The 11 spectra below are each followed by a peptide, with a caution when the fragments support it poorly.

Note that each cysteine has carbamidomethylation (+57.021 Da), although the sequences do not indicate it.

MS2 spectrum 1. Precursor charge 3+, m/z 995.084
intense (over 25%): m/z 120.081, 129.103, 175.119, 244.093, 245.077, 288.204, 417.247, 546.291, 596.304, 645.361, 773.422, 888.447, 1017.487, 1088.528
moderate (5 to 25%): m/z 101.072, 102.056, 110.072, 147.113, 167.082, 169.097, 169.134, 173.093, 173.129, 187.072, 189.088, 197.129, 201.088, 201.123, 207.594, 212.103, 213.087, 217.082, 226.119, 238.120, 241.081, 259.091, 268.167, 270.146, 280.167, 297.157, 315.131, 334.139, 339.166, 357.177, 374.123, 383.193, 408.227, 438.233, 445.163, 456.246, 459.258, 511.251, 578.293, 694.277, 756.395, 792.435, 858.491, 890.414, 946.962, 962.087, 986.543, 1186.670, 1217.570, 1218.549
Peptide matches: unidentified
Observed mass: 2982.230 Da

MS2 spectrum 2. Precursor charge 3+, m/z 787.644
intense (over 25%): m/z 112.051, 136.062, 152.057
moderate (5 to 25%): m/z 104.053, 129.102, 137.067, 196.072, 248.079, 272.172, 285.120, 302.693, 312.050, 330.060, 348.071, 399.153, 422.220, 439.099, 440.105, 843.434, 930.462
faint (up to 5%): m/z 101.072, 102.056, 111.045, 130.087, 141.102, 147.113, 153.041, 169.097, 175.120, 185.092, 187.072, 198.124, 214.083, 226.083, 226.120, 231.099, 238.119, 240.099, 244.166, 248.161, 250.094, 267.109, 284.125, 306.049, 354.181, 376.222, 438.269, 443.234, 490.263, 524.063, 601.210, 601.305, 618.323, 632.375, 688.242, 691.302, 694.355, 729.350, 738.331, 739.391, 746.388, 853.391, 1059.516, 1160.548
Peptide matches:
1. GSSAPADDSDS[+79.9663]MTESPQQNGATK | toss-up, 45%
2. GSS[+79.9663]APADDSDSMTESPQQNGATK | long shot, 25%
3. GSSAPADDS[+79.9663]DSMTESPQQNGATK | long shot, 10%
4. GS[+79.9663]SAPADDSDSMTESPQQNGATK | long shot, 10%
Localization is not certain.
Observed mass: 2359.910 Da
Peak assignments, taking the likeliest candidate: 101.072 [imm Q], 102.056 [imm E], 104.053 [imm M], 129.102 [y1-H2O], 130.087 [y1-NH3], 147.113 [y1], 214.083 [b3-H2O], 248.161 [y2], 285.120 [b4-H2O], 376.222 [y4], 422.220 [y8^2], 490.263 [y5], 601.305 [y6-NH3], 618.323 [y6], 729.350 [y7-NH3], 738.331 [y14-H3PO4^2], 746.388 [y7], 843.434 [y8], 930.462 [y9], 1059.516 [y10], 1160.548 [y11]

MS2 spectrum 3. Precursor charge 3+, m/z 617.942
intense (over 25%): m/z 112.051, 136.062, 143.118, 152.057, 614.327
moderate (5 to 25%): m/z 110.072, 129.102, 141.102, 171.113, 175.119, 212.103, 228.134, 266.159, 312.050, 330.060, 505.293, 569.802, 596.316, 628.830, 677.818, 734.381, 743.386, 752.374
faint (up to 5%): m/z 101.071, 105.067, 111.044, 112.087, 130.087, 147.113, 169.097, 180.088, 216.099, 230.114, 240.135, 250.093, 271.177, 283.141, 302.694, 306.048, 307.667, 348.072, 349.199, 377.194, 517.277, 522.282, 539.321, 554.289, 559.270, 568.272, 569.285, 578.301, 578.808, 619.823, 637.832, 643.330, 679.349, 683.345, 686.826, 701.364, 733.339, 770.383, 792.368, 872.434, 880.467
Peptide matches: no confident match
Observed mass: 1850.804 Da

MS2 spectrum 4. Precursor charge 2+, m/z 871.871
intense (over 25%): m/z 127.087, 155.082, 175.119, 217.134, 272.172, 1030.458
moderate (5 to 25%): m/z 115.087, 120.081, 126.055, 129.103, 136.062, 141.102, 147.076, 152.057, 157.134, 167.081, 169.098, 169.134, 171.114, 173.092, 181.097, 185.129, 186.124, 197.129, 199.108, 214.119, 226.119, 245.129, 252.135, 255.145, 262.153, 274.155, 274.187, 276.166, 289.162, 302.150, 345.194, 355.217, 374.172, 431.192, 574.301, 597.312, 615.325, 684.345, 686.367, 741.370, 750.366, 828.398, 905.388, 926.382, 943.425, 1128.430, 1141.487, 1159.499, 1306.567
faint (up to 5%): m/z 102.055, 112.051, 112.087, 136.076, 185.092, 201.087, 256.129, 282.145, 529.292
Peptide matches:
1. LAGPFESDSGSGNAT[+79.9663]PR | very likely, 95%
Modifications: phosphorylation on T15 | Bonds covered: 5 of 16 | Observed mass: 1741.727 Da
Peak assignments: 102.055 [imm E], 112.087 [imm R-NH3], 120.081 [imm F], 157.134 [a2], 175.119 [y1], 185.129 [b2], 226.119 [internal AGP], 255.145 [y2-NH3], 272.172 [y2], 302.150 [internal GPF], 374.172 [internal PFE], 431.192 [internal GPFE], 597.312 [b6-H2O], 684.345 [b7-H2O], 741.370 [y8-H3PO4], 828.398 [y9-H3PO4], 926.382 [y9], 943.425 [b10-H2O], 1030.458 [b11-H2O], 1128.430 [y11], 1159.499 [y12-H3PO4], 1306.567 [y13-H3PO4]

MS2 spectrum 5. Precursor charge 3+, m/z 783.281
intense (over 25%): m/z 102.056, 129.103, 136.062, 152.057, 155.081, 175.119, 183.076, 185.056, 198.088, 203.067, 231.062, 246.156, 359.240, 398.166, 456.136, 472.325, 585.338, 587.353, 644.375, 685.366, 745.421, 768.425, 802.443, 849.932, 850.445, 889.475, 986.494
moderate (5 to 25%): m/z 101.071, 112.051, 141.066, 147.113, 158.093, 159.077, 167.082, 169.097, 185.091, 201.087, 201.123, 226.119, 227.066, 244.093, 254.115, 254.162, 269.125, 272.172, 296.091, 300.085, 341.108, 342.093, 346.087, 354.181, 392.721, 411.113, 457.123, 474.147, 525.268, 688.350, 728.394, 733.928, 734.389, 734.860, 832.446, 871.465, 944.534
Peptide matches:
1. QDDDQS[+79.9663]DDDDDDSGTGDIIAR | likely, 65%
2. QDDDQSDDDDDDS[+79.9663]GTGDIIAR | long shot, 30%
Localization is not certain.
Observed mass: 2346.821 Da
Peak assignments, taking the likeliest candidate: 101.071 [a1], 141.066 [internal GT-H2O], 158.093 [y1-NH3], 159.077 [internal GT], 175.119 [y1], 185.056 [internal DS-H2O], 203.067 [internal DS], 227.066 [b2-NH3], 231.062 [internal DD], 244.093 [b2], 246.156 [y2], 341.108 [b3-H2O], 342.093 [b3-NH3], 346.087 [internal DDD], 359.240 [y3], 392.721 [y8-H2O^2], 456.136 [b4-H2O], 457.123 [b4-NH3], 472.325 [y4], 474.147 [b4], 587.353 [y5], 644.375 [y6], 728.394 [y7-NH3], 745.421 [y7], 802.443 [y8], 871.465 [y9-H2O], 889.475 [y9], 986.494 [y10-H2O]

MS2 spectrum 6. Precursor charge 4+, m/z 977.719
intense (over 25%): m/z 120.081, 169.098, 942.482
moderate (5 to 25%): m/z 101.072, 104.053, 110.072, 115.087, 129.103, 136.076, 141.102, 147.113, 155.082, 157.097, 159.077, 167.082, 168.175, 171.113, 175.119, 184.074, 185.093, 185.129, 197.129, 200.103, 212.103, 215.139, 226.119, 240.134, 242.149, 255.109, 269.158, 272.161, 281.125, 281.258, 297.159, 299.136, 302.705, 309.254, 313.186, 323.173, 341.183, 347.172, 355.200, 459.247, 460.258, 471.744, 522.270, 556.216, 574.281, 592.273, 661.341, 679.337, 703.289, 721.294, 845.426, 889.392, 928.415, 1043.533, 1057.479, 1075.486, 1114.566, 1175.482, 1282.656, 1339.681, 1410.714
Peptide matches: none found
Observed mass: 3906.847 Da

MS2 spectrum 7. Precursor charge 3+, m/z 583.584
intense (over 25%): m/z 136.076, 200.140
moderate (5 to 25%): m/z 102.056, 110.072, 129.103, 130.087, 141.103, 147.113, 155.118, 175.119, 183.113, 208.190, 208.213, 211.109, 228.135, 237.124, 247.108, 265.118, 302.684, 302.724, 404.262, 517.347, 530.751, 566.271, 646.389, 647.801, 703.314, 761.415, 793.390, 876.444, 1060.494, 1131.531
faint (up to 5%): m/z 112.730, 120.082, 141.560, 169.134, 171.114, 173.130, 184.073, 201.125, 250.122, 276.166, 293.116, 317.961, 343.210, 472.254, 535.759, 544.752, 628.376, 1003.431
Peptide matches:
1. NIEYAS[+79.9663]DDDELTRK | near certain, 99%
Modifications: phosphorylation on S6 | Bonds covered: 7 of 13 | Observed mass: 1747.730 Da
Peak assignments: 102.056 [imm E], 129.103 [y1-H2O], 130.087 [y1-NH3], 136.076 [imm Y], 147.113 [y1], 200.140 [a2], 211.109 [b2-NH3], 228.135 [b2], 265.118 [internal EY-CO], 293.116 [internal EY], 404.262 [y3], 517.347 [y4], 530.751 [y9-H3PO4^2], 566.271 [y10-H3PO4^2], 628.376 [y5-H2O], 646.389 [y5], 647.801 [y11-H3PO4^2], 761.415 [y6], 876.444 [y7], 1060.494 [y9-H3PO4], 1131.531 [y10-H3PO4]

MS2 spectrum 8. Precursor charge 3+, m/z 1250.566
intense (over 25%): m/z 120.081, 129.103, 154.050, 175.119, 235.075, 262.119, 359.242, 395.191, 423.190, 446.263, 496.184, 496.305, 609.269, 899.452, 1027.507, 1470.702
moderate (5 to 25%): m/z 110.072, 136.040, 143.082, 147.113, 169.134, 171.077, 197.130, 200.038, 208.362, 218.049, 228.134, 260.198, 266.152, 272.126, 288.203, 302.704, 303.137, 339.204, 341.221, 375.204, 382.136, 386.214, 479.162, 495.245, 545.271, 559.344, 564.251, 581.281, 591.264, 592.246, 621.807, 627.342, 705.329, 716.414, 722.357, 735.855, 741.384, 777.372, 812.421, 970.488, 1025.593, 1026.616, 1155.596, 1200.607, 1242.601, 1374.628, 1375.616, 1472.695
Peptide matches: unidentified
Observed mass: 3748.676 Da

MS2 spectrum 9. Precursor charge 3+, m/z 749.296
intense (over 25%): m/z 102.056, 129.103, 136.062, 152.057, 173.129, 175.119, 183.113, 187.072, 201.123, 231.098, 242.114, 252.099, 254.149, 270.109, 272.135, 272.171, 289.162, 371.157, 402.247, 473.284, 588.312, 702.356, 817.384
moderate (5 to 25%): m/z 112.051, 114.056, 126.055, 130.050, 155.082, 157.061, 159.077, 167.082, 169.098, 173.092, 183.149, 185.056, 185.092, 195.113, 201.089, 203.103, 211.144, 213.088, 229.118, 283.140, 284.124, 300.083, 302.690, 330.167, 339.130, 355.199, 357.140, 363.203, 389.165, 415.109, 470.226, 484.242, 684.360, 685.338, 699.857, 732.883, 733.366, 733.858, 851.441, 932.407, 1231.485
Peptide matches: no confident match
Observed mass: 2244.866 Da

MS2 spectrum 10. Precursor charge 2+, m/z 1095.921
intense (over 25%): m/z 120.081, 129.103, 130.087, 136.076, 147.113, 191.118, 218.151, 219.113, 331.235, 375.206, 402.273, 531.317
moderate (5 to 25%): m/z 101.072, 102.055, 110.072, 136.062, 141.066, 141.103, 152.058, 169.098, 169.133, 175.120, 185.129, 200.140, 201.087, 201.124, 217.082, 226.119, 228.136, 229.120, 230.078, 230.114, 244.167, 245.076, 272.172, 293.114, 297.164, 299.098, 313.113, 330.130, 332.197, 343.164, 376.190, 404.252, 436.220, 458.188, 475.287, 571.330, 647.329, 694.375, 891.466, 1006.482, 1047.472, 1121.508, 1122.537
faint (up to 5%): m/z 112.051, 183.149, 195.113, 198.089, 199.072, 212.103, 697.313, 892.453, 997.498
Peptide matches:
1. AFLDNDS[+79.9663]QDDT[+79.9663]NYEALAK picked at isotope +1 | near certain, 99%
Modifications: phosphorylation on S7 and phosphorylation on T11 | Bonds covered: 8 of 17 | Observed mass: 2189.827 Da (M+1 peak)
Peak assignments: 101.072 [imm Q], 102.055 [imm E], 120.081 [imm F], 129.103 [y1-H2O], 130.087 [y1-NH3], 136.076 [imm Y], 147.113 [y1], 185.129 [internal AL], 191.118 [a2], 200.140 [y2-H2O], 201.087 [internal EA], 201.124 [y2-NH3], 218.151 [y2], 219.113 [b2], 229.120 [internal LD], 230.078 [internal DN], 293.114 [internal YE], 331.235 [y3], 332.197 [b3], 343.164 [internal LDN], 376.190 [internal FLD], 402.273 [y4], 458.188 [internal LDND], 531.317 [y5], 694.375 [y6], 891.466 [y8-H3PO4], 1006.482 [y9-H3PO4], 1121.508 [y10-H3PO4]

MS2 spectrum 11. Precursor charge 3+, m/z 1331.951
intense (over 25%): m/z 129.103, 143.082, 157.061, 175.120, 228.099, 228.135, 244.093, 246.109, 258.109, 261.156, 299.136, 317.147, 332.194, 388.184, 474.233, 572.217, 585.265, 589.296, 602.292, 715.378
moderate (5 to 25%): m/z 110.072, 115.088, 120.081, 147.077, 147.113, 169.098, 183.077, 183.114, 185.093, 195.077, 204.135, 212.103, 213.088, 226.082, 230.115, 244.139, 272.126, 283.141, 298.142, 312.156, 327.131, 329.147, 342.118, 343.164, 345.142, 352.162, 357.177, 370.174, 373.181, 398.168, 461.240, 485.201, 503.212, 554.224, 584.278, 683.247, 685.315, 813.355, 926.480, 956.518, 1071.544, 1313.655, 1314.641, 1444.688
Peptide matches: none found
Observed mass: 3992.831 Da

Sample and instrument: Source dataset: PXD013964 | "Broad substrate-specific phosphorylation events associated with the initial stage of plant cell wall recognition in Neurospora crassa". Organism(s): Neurospora crassa. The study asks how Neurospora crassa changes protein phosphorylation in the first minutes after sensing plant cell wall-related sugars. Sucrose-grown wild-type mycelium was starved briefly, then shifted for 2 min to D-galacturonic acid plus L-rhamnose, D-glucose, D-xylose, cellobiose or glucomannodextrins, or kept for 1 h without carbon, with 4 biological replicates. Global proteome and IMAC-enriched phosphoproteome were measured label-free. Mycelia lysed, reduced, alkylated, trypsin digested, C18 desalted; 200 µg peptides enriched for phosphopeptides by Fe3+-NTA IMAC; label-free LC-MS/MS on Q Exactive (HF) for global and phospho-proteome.